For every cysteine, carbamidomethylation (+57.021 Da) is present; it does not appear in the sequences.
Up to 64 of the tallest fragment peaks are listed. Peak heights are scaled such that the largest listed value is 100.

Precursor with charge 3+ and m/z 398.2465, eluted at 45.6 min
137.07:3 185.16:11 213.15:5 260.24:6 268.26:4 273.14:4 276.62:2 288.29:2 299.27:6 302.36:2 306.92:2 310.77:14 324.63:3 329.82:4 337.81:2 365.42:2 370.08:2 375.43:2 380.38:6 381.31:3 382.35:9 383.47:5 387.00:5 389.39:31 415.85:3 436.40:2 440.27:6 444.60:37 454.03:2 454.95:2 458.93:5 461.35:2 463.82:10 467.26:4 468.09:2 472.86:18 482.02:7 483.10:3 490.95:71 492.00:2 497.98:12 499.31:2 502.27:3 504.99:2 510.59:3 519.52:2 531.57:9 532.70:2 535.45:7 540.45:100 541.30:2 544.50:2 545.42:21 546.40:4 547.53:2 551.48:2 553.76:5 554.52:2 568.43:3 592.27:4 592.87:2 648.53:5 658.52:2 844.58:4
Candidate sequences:
#1 LVK(+8.01)GELYNIK(+8.01) - confident
Modified residues: a heavy SILAC label on K3 and a heavy SILAC label on K10
Elemental formula: C43[13C]12H93N9[15N]4O15
Theoretical neutral mass: 1191.7198 Da
Precursor error: -1.8 ppm
Explained intensity: 55%
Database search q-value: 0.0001
Protein match: Ribitol-5-phosphate cytidylyltransferase 1 (tarI1, Q99WW8)
Location: 208-217
Protein's organism: Staphylococcus aureus
Neutral mass: 1191.718 Da
Residues whose order the peaks leave open: G4-E5, N8-K10
Marked peaks: y3 382.35 | y4 545.42 | y5 658.52 | y5(2+) 329.82 | y7 844.58 | y8(2+) 490.95 | y9(2+) 540.45 | b2 213.15 | b5 535.45 | b6 648.53 | y9-H2O(2+) 531.57 | b4-NH3 389.39 | a2 185.16 | y4+i 546.40

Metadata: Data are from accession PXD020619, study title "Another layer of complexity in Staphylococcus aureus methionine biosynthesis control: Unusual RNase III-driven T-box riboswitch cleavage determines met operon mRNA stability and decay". Taxon: Staphylococcus aureus subsp. aureus str. Newman. The peptides result from digestion with trypsin. How were the ions fragmented? By CID. Low-resolution MS/MS; allow 0.5 m/z on fragment masses.